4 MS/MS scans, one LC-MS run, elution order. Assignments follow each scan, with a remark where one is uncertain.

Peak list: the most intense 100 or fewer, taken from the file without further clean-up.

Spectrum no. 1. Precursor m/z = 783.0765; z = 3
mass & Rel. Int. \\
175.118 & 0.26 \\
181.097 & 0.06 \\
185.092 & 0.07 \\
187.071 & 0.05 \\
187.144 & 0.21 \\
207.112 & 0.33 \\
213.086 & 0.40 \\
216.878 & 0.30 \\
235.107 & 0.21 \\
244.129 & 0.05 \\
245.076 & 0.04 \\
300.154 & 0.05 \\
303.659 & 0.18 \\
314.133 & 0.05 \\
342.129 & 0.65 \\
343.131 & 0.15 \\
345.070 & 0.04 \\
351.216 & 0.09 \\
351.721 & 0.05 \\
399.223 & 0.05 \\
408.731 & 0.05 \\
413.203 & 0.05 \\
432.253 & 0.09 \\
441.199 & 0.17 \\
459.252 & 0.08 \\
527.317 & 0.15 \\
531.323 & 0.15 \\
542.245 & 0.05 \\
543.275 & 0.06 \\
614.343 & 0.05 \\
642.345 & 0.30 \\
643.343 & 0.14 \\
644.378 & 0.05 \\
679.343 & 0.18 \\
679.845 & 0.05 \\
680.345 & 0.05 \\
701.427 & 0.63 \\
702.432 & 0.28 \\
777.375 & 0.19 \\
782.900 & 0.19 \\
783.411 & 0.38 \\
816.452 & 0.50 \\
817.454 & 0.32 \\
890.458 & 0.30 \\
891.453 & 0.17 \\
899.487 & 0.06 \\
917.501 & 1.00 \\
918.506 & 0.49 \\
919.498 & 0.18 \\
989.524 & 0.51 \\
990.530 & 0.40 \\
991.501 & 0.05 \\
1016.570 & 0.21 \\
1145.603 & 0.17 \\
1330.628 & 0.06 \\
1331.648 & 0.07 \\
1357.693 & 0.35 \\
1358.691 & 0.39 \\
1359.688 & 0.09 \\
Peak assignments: 175.118 (y(1)); 432.253 (y(3)); 531.323 (y(4)); 701.427 (y(6)); 351.216 (y(6)++); 816.452 (y(7)); 408.731 (y(7)++); 917.501 (y(8)); 459.252 (y(8)++); 1016.570 (y(9)); 1145.603 (y(10)); 1357.693 (y(12)); 679.343 (y(12)++); 235.107 (b(2)); 777.375 (b(7)); 890.458 (b(8)); 989.524 (b(9)); 899.487 (y(8)-H2O); 991.501 (y(18)-NH3++); 207.112 (a(2)); 185.092 (int PD-CO); 187.071 (int GE); 213.086 (int PD); 244.129 (int DK); 245.076 (int DE); 300.154 (int GEL); 342.129 (int PDE); 399.223 (int GELV); 441.199 (int VPDE); 542.245 (int PDEVT); 343.131 (int PDE isotope); 351.721 (y(6)++ isotope); 679.845 (y(12)++ isotope); 680.345 (y(12)++ 2nd isotope); 702.432 (y(6) isotope); 817.454 (y(7) isotope); 918.506 (y(8) isotope); 990.530 (b(9) isotope); 1358.691 (y(12) isotope); 1359.688 (y(12) 2nd isotope)
Putative IDs: {"SFIDKGELVPDEVTN[Deamidated]GIVKER via the M+1 peak": "90%"}
Molecular formula: C103H168N26O36
Backbone bonds with an ion: 12 of 20
Measured neutral mass: 2346.208 Da (M+1 peak)

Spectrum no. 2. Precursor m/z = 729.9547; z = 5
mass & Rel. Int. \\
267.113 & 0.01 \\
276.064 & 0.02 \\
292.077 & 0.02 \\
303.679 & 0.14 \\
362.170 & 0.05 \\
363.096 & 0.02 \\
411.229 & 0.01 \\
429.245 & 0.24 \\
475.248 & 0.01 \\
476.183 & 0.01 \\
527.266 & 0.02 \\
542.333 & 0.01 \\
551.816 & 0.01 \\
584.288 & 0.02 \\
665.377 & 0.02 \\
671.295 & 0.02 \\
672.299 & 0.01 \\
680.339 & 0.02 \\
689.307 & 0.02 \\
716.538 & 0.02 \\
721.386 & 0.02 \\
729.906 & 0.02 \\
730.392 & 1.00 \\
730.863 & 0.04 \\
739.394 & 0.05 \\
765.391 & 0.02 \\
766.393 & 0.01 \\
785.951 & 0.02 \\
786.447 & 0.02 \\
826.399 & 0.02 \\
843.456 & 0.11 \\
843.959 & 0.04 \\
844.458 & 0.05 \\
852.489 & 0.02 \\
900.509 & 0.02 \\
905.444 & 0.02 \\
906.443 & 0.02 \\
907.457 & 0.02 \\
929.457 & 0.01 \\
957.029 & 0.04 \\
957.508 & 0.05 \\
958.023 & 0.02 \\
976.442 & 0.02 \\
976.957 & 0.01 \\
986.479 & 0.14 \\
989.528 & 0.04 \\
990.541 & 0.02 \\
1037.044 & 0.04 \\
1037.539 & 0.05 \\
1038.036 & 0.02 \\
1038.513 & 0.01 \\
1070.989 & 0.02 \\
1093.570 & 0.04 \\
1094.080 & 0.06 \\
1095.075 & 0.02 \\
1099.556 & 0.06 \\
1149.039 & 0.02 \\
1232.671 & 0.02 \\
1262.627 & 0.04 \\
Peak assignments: 739.394 (y(6)); 852.489 (y(7)); 989.528 (y(8)); 551.816 (y(9)++); 665.377 (y(11)++); 785.951 (y(13)++); 843.456 (y(14)++); 957.029 (y(16)++); 1037.044 (y(17)++); 1093.570 (y(18)++); 689.307 (b(7)); 671.295 (b(7)-H2O); 363.096 (int SC[Carbamidomethyl]D); 476.183 (int SC[Carbamidomethyl]DI); 672.299 (b(7)-H2O isotope); 786.447 (y(13)++ isotope); 843.959 (y(14)++ isotope); 844.458 (y(14)++ 2nd isotope); 1037.539 (y(17)++ isotope); 1038.036 (y(17)++ 2nd isotope); 1094.080 (y(18)++ isotope)
Putative IDs: {"SGSDQTIYMSC[Carbamidomethyl]DILC[Carbamidomethyl]NIDLQQVIHLHNANKR via the M+2 peak": "90%"}
Molecular formula: C152H247N47O51S3
Backbone bonds with an ion: 11 of 30
Measured neutral mass: 3644.737 Da (M+2 peak)

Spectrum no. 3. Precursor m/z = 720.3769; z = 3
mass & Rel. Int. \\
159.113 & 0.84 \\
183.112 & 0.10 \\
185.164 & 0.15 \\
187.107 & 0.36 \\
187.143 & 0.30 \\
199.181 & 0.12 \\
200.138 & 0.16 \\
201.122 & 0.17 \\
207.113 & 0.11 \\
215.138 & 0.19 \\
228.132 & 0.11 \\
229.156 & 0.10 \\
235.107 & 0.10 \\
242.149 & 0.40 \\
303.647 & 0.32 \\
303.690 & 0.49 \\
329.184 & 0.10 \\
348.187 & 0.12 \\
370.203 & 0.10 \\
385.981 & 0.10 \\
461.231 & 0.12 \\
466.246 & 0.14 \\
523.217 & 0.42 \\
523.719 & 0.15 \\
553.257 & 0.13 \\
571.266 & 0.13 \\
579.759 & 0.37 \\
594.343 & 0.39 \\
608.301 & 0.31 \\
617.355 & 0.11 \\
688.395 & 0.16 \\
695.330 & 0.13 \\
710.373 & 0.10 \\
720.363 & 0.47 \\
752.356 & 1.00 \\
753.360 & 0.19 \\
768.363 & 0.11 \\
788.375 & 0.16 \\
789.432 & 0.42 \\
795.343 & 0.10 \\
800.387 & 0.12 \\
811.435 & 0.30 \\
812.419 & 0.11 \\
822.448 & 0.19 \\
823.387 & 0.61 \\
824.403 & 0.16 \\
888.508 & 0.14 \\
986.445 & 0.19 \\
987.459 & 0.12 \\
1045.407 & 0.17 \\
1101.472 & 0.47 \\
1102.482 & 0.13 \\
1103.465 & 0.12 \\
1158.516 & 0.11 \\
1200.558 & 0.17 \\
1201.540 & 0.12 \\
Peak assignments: 348.187 (y(3)); 617.355 (y(6)); 688.395 (y(7)); 789.432 (y(8)); 888.508 (y(9)); 795.343 (b(7)); 523.217 (b(9)++); 1158.516 (b(10)); 579.759 (b(10)++); 800.387 (b(15)++); 523.719 (b(9)++ isotope)
Putative IDs: {"SNDNHNIVELLVTAGIVNSK and a sodium ion in place of a proton (+21.982 Da), position not fixed by the fragments": "40%", "other": "60%"}
Measured neutral mass: 2158.109 Da

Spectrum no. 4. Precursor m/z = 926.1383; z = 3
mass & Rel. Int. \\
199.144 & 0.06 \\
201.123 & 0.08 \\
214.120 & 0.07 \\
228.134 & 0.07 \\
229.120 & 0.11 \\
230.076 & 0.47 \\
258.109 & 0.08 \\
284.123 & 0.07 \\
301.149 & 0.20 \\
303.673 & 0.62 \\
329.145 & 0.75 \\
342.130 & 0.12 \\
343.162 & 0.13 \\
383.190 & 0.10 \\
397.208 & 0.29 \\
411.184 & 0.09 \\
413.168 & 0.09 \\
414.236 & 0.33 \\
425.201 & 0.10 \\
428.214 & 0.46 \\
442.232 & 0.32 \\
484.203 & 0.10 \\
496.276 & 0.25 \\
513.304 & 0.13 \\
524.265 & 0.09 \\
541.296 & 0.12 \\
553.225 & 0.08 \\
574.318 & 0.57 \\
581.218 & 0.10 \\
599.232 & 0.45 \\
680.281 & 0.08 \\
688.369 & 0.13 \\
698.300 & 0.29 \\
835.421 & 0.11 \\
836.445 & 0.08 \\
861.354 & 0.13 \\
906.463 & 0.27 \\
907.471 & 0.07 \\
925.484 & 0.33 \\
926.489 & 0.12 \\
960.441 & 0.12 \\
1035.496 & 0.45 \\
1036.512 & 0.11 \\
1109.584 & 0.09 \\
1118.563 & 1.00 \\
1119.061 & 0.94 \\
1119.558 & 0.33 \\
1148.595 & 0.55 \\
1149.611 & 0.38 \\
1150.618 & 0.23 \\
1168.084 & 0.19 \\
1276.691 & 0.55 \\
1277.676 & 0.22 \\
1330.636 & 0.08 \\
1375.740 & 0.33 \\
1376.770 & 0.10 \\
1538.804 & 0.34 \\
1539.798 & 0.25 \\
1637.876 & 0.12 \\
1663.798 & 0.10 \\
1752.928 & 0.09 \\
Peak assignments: 574.318 (y(6)); 688.369 (y(7)); 835.421 (y(8)); 906.463 (y(9)); 1035.496 (y(10)); 1148.595 (y(11)); 1276.691 (y(12)); 1375.740 (y(13)); 1538.804 (y(14)); 1637.876 (y(15)); 1752.928 (y(16)); 1118.563 (y(21)++); 1168.084 (y(22)++); 229.120 (b(2)); 343.162 (b(3)); 442.232 (b(4)); 541.296 (b(5)); 425.201 (b(4)-NH3); 524.265 (b(5)-NH3); 1036.512 (b(19)-NH3++); 201.123 (a(2)); 414.236 (a(4)); 513.304 (a(5)); 199.144 (int VV); 214.120 (int NV); 230.076 (int N[Deamidated]N); 258.109 (int DAA); 329.145 (int N[Deamidated]NV); 342.130 (int PED); 413.168 (int PEDA); 428.214 (int N[Deamidated]NVV); 484.203 (int PEDAA); 599.232 (int PEDAAD); 907.471 (y(9) isotope); 1119.061 (y(21)++ isotope); 1119.558 (y(21)++ 2nd isotope); 1539.798 (y(14) isotope)
Putative IDs: {"LN[Deamidated]NVVPEDAADVYVKLEAFNPGSSVK": "70%", "LNN[Deamidated]VVPEDAADVYVKLEAFNPGSSVK": "25%"}
Measured neutral mass: 2775.393 Da

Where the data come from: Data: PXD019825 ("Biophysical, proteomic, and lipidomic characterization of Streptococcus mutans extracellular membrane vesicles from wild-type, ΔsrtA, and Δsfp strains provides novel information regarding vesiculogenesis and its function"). organism=Streptococcus mutans serotype C. Sample details: material: cytoplasmic membrane; medium: Terleckyj defined medium; genotype: wild type. The proteins had been digested by trypsin. Data acquired on Q Exactive HF.